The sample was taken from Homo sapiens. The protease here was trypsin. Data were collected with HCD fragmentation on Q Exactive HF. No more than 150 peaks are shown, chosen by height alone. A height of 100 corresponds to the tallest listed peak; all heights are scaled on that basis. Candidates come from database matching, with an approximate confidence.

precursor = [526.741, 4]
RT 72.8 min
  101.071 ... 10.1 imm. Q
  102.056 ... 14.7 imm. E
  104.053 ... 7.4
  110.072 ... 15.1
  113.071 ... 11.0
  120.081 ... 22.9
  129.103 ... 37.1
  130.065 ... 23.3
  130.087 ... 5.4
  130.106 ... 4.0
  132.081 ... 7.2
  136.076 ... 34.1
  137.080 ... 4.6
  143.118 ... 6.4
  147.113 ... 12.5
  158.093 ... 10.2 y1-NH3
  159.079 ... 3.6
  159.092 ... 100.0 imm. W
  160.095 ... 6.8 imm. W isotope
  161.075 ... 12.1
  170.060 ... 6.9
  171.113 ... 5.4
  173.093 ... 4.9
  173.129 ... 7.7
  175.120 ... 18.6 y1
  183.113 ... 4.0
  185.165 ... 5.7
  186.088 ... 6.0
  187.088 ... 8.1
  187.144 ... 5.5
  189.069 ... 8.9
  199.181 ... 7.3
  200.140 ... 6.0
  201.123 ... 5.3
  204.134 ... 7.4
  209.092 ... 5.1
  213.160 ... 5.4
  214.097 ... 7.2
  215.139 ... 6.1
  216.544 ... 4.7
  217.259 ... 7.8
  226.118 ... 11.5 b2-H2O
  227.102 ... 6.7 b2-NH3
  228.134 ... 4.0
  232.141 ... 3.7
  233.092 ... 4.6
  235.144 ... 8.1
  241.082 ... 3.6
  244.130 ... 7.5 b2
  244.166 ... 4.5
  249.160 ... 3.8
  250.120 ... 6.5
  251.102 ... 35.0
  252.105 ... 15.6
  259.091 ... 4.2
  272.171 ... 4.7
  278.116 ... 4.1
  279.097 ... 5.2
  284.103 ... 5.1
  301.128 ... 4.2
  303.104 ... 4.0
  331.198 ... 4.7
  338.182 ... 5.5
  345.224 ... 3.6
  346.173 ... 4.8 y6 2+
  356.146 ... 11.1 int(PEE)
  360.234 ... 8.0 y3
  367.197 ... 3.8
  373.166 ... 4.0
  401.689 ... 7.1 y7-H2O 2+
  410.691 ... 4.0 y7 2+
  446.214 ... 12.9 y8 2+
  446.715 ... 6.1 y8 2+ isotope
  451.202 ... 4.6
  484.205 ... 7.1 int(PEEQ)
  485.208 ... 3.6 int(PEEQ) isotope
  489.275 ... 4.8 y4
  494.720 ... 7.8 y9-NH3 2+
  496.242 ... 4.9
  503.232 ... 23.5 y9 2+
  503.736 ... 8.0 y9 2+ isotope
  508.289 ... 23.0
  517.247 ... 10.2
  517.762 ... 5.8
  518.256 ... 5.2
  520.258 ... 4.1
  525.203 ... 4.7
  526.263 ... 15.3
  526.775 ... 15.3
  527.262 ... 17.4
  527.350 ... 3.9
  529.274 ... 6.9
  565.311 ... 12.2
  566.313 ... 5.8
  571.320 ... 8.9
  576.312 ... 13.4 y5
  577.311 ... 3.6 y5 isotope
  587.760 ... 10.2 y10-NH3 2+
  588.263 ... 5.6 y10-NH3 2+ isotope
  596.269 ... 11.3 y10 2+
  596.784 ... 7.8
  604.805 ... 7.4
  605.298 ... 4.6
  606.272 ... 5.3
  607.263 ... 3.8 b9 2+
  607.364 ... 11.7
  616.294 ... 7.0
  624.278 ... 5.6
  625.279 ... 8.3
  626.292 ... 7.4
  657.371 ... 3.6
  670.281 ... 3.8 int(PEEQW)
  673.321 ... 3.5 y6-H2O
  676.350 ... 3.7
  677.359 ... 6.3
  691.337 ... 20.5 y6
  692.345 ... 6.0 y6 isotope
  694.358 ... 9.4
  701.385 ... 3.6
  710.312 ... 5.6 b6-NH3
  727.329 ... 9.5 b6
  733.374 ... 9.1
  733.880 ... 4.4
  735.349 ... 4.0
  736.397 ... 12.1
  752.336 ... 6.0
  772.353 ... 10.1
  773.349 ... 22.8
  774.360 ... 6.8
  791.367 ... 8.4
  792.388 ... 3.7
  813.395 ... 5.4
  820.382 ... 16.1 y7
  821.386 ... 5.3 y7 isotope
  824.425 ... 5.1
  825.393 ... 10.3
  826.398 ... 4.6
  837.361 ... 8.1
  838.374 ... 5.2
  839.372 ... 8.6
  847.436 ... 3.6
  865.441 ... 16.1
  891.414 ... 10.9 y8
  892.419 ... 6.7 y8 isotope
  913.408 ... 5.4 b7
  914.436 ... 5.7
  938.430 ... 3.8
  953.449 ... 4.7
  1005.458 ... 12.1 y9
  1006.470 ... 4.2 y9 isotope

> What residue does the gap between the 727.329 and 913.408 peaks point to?
Between the peaks lies a gap of 186.079, matching tryptophan (W), for which the residue mass is 186.079.

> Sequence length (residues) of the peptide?
It contains 17 residues.

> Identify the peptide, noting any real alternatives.
DKPEEQWWNAEDSEGKR (confident)

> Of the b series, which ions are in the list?
b2, b6, b7 and b9.

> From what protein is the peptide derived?
Adapter molecule crk (CRK, P46108), residues 163 to 179.

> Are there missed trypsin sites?
n = 1; after K16.

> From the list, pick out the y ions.
y1, y3, y4, y5, y6, y7, y8, y9 and y10.